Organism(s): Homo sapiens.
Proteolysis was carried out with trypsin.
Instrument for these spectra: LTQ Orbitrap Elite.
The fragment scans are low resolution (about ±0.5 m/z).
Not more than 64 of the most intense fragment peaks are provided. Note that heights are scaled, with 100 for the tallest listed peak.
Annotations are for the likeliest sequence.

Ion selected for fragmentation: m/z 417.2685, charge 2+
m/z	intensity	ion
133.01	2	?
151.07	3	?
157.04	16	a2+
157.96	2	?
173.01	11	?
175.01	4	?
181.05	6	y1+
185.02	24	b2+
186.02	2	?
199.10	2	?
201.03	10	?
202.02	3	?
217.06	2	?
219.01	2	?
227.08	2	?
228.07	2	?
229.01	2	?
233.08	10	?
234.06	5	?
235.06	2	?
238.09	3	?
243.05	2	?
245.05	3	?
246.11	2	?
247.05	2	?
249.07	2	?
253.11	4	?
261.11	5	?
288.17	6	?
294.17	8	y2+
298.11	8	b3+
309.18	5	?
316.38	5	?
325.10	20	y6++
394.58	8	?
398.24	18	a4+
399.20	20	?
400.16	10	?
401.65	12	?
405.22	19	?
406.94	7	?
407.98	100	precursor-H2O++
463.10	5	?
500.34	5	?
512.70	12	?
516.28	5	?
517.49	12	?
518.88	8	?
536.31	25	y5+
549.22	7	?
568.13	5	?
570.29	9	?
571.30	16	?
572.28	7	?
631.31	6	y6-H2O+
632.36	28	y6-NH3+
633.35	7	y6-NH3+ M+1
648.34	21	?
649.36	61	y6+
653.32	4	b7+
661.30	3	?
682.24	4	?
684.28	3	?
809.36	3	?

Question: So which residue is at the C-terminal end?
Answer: The residue is arginine (R).

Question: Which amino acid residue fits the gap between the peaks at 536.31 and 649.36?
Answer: Here the gap is 113.05, a match for leucine or isoleucine (L/I) with its residue mass of 113.08.

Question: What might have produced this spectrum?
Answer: LALQGGIR[+6.0201] [confident]

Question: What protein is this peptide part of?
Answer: Protein Niban 3 (NIBAN3, Q86XR2), residues 218 to 225.

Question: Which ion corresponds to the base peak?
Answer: The identity of the m/z 407.98 peak is precursor-H2O++: the whole peptide after loss of water.

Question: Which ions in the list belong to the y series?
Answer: y1, y2, y5 and y6.

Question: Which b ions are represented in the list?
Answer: b2, b3 and b7.